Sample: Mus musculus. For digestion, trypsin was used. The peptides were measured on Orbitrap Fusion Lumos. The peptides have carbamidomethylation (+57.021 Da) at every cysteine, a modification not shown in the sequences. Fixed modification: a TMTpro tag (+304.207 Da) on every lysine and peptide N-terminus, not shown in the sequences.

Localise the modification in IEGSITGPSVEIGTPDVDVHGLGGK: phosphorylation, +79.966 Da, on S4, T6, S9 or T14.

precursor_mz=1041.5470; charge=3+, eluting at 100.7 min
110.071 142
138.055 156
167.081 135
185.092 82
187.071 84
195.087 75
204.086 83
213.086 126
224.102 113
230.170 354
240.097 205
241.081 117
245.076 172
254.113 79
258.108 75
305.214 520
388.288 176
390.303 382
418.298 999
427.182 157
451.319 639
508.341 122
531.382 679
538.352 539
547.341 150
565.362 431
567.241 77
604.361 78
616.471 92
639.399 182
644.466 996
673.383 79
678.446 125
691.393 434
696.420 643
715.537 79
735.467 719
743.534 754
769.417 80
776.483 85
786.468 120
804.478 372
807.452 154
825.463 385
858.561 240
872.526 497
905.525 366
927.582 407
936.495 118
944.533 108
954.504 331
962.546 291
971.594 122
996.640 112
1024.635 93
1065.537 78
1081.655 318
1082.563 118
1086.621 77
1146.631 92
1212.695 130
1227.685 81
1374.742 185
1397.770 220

b9 at 1146.631 and b11 at 1374.742 can be explained by T14 but not by S9. T14 fits b6 at 905.525, b7 at 962.546 and b11 at 1374.742; the alternative, T6, fails to. Localization to T14 is in line with b4 at 691.393, b5 at 804.478 and b6 at 905.525; localization to S4 is not. With the modification at T14, the peptide reads IEGSITGPSVEIGT(ph)PDVDVHGLGGK.

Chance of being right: 0.99
Annotation: 110.071 -> imm. H | 167.081 -> internal PS-H2O | 185.092 -> internal PS | 187.071 -> internal EG | 195.087 -> internal HG | 213.086 -> internal PD | 305.214 -> tag ion | 390.303 -> a1 | 418.298 -> b1 | 427.182 -> internal PDVD | 451.319 -> y1 | 508.341 -> y2 | 547.341 -> b2 | 565.362 -> y3 | 604.361 -> b3 | 673.383 -> b4-H2O | 678.446 -> y4 | 691.393 -> b4 | 735.467 -> y5 | 769.417 -> y13-H3PO4++ | 776.483 -> a5 | 786.468 -> b5-H2O | 804.478 -> b5 | 872.526 -> y6 | 905.525 -> b6 | 944.533 -> b7-H2O | 962.546 -> b7 | 971.594 -> y7 | 1086.621 -> y8 | 1146.631 -> b9 | 1227.685 -> b10-H2O | 1374.742 -> b11 | 1397.770 -> y11